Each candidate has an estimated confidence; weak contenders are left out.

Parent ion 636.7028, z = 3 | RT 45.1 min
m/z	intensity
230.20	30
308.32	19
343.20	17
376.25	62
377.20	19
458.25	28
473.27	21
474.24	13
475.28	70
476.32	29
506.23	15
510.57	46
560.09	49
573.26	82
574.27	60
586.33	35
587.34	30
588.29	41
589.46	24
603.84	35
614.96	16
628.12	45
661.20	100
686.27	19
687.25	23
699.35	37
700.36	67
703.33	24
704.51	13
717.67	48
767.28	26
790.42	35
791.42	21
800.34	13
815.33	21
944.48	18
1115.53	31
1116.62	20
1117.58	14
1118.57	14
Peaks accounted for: 376.25 = y1 +K[+229.1629]; 475.28 = y2 +V; 588.29 = y3 +I; 703.33 = y4 +D; 790.42 = y5 +S; 308.32 = b3²⁺ +[+229.1629]-RND; 510.57 = b7²⁺; 560.09 = b8²⁺ +V; 661.20 = b10²⁺ +SD; 717.67 = b11²⁺ +I; 767.28 = b12²⁺ +V; 458.25 = y2-NH3; 686.27 = y4-NH3; 699.35 = b4-NH3; 377.20 = y1 M+1; 476.32 = y2 M+1; 704.51 = y4 M+1; 791.42 = y5 M+1
Candidate: [+229.1629]-RNDTGVFVSDIVK[+229.1629] (prob. 99%)
Modified residues: a TMT 6/10/11-plex tag on the N-terminus and a TMT 6/10/11-plex tag on K13
Formula: C79[13C]8H144N20[15N]2O25
Calculated monoisotopic mass: 1907.0882 Da
Precursor mass error: -0.9 ppm
Bonds covered: 7 of 12
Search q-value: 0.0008
Protein match: Multiple PDZ domain protein (MPDZ, O75970)
Residues: 1744-1756
Taxon: Homo sapiens
Precursor neutral mass: 1907.087 Da

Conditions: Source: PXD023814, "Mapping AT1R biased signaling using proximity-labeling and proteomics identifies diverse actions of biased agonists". The material is from Homo sapiens. Experimental condition: material: cells (streptavidin-enriched proximity-labeled proteins); genotype: doxycycline-inducible AT1R-APEX overexpression; extract: biotin-streptavidin enrichment; method: TMT multiplexed labeling, Orbitrap. The protease here was trypsin. The fragments were produced by CID. MS2 resolution: low (0.5 m/z tolerance).